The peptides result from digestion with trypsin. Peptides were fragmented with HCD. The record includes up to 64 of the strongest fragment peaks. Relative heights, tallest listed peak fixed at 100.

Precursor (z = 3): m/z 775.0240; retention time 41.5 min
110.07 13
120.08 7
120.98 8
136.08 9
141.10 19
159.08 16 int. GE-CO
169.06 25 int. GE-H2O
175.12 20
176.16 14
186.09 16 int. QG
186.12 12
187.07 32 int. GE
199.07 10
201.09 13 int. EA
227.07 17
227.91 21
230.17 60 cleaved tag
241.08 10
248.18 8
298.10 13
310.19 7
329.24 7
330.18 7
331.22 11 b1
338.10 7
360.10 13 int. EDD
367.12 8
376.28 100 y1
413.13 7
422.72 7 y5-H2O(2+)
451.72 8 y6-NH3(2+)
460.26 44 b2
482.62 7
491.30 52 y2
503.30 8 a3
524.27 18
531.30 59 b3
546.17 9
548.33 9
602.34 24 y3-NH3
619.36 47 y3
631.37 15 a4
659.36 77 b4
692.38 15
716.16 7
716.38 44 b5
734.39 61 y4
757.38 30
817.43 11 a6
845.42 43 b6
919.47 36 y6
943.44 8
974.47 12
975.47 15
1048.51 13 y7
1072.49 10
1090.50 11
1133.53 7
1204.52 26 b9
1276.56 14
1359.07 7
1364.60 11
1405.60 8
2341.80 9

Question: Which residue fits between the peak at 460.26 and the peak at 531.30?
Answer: The two peaks differ by 71.04; this matches alanine (A), residue mass 71.04.

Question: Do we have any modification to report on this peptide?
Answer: Yes. On the peptide: a TMT 6/10/11-plex tag on the N-terminus and a TMT 6/10/11-plex tag on K17.

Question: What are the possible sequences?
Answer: (tmt)-TEAQGEEDDAEGQDQDK(tmt)
Probability: 0.99
Runners-up: -

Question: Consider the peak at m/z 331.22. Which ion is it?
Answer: That peak, m/z 331.22, is b1: the first residue (T), charge 1+.